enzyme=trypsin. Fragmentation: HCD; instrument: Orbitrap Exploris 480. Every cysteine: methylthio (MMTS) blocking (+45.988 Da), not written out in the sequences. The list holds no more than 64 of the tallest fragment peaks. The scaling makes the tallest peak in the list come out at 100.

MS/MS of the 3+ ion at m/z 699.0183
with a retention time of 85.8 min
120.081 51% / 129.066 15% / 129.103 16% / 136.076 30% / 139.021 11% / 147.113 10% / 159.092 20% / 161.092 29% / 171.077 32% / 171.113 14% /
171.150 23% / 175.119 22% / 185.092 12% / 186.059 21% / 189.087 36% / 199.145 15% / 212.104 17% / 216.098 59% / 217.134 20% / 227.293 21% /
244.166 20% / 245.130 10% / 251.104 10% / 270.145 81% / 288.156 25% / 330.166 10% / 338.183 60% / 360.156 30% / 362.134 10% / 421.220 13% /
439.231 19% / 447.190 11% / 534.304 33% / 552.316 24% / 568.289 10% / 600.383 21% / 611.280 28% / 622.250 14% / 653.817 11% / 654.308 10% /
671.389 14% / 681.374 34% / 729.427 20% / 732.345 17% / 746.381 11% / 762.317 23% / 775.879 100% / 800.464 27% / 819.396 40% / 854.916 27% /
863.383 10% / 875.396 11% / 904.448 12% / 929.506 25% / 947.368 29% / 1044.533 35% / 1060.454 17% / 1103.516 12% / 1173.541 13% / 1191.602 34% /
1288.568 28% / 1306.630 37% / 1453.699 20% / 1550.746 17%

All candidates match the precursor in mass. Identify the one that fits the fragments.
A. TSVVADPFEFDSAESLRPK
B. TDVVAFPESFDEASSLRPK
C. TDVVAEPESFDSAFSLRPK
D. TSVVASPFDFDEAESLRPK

Selected: D, TSVVASPFDFDEAESLRPK. Series b and y, matched ions: 10 for A, 3 for B, 3 for C and 18 for D.

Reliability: 99%
Assigned peaks:
mz,ion
120.081,imm. F
129.103,y1-H2O
147.113,y1
161.092,a2
171.077,b2-H2O
171.113,int. VA
171.150,int. VV-CO
185.092,int. SP
189.087,b2
199.145,int. VV
217.134,int. PF-CO
244.166,y2
245.130,int. PF
270.145,b3-H2O
288.156,b3
330.166,int. ESL
360.156,int. PFD
447.190,int. SPFD
600.383,y5
622.250,int. PFDFD
653.817,y11²⁺
729.427,y6
775.879,y13²⁺
800.464,y7
819.396,y14²⁺
854.916,y15²⁺
904.448,b9
929.506,y8
1044.533,y9
1191.602,y10
1306.630,y11
1453.699,y12
1550.746,y13